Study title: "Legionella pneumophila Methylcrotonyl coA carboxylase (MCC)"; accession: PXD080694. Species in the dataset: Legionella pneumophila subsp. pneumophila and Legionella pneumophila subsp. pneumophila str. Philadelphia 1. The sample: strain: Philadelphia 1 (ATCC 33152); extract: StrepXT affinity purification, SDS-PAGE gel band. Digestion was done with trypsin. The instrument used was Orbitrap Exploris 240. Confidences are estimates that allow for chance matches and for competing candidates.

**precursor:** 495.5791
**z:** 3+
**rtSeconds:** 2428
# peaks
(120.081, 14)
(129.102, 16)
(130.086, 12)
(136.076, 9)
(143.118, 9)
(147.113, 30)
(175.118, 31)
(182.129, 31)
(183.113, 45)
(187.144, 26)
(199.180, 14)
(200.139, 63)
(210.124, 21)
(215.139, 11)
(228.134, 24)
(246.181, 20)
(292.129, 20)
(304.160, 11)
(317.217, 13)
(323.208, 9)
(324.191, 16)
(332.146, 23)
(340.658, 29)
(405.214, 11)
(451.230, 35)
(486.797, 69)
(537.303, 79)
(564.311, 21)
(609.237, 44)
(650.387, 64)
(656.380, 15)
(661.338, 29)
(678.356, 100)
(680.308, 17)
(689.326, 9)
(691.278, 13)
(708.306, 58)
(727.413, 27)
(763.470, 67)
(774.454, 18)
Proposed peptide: ADNHGNVVNLFER
P(correct): 99%
Theoretical neutral mass: 1483.7168 Da
Error: -0.9 ppm
Intensity explained: 29%
Backbone bonds with an ion: 7 of 12
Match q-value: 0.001
Cleavage: one end was not made by the enzyme
Assignments: y5 at 678.356 | b7 at 708.306 | b6 at 609.237 | y3 at 451.230 | y1 at 175.118 | y4 at 564.311 | a7 at 680.308 | imm F at 120.081 | b7-NH3 at 691.278 | y2 at 304.160